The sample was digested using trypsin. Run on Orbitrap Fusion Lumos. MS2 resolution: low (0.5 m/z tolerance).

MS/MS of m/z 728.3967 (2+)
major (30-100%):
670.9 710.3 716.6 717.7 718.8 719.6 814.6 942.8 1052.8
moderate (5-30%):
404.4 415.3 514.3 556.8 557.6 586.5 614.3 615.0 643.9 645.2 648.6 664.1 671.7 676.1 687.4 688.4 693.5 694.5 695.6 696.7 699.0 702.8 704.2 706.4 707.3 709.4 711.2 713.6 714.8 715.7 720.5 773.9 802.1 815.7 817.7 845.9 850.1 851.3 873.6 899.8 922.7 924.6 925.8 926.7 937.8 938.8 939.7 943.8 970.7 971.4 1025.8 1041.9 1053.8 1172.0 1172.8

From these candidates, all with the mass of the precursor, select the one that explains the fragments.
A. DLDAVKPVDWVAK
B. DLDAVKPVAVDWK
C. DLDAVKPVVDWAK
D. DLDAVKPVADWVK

Answer: C
A count of matched b and y ions gives 9 for A, 9 for B, 12 for C and 9 for D.

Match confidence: 0.99
Peak identities:
404.4  y3
717.7  y6
814.6  y7
942.8  y8
1041.9  y9
670.9  y12++
415.3  b4
514.3  b5
937.8  b9
1052.8  b10
719.6  p-H2O++
815.7  y7 iso1
938.8  b9 iso1
943.8  y8 iso1
1053.8  b10 iso1